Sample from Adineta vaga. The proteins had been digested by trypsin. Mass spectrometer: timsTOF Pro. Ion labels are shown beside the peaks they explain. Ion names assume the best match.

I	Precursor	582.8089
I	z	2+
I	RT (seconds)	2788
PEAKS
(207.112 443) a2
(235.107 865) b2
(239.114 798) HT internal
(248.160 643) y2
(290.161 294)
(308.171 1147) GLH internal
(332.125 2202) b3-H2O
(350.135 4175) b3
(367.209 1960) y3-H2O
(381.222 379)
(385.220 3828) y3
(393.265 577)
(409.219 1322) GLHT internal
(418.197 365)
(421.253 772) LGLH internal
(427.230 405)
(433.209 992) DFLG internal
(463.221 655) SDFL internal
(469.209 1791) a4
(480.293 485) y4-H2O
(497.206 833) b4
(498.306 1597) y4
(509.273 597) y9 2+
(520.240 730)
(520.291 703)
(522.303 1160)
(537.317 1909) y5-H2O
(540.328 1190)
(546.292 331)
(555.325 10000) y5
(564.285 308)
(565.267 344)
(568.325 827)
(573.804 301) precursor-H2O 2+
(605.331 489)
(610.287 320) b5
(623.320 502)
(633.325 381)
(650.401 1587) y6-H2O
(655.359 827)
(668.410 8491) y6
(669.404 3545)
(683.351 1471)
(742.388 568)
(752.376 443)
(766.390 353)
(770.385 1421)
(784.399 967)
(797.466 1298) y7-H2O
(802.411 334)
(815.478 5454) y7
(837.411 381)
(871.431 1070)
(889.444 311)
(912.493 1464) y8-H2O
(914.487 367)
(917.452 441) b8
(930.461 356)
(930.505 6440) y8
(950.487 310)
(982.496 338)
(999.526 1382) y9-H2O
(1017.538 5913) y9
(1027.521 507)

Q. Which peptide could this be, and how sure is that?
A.
1. FSDFLGLHTK	secure